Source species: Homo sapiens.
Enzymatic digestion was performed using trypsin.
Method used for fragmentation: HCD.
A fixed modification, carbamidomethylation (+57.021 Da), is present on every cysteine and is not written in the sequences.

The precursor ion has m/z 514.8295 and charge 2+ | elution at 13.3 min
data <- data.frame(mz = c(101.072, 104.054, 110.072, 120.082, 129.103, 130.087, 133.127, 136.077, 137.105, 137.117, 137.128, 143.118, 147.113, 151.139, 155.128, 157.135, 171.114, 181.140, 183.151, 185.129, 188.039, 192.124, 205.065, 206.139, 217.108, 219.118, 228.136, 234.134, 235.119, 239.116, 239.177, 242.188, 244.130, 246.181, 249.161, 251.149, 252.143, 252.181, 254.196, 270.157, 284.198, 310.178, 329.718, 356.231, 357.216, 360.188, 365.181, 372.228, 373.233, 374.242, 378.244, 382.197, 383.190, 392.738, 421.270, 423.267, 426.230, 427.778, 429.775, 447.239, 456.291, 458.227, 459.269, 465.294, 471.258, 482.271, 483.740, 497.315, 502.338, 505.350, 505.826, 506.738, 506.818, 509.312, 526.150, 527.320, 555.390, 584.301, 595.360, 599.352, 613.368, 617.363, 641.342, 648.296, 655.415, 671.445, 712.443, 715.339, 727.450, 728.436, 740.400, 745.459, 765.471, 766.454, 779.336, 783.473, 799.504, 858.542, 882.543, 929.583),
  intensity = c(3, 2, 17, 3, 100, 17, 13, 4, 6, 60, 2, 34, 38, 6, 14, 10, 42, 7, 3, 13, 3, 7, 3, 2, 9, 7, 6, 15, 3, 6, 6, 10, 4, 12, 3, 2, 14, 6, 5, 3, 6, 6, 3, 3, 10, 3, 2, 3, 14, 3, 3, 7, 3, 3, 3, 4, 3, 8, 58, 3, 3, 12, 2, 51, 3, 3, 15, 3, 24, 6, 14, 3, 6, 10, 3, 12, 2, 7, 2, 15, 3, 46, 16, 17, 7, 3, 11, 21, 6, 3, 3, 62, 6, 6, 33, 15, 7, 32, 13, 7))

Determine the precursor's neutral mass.
Take the m/z, subtract 1.00728, multiply what remains by 2, and you get 1027.644 Da.

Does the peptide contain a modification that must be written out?
Nope.

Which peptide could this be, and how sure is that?
VAIKDKQVK (0.99)

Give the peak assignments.
y1 at 147.113, y2 at 246.181, y3 at 374.242, y4 at 502.338, y5 at 617.363, y6 at 745.459, y6++ at 373.233, y7 at 858.542, y7++ at 429.775, y8 at 929.583, y8++ at 465.294, b2 at 171.114, b3 at 284.198, b5 at 527.320, b6 at 655.415, b7 at 783.473, b8 at 882.543, y1-H2O at 129.103, y1-NH3 at 130.087, y3-H2O at 356.231, y3-NH3 at 357.216, y5-H2O at 599.352, y6-H2O at 727.450, y6-NH3 at 728.436, y8-H2O++ at 456.291, b5-H2O at 509.312, b7-H2O at 765.471, b7-NH3 at 766.454, a2 at 143.118, prec-H2O++ at 505.826, AI-CO internal at 157.135, AI internal at 185.129, QV internal at 228.136, IK internal at 242.188, KD internal at 244.130, KDK internal at 372.228, DKQV internal at 471.258, immonium Q at 101.072

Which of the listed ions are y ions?
y1, y2, y3, y4, y5, y6, y7 and y8.

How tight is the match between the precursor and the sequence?
Since the calculated m/z is 514.8268, the error works out to +5.3 ppm.

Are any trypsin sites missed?
Total missed: 2 (after K4 and K6).

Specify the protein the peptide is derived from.
Mortality factor 4-like protein 1 (MORF4L1, Q9UBU8), residues 33 to 41.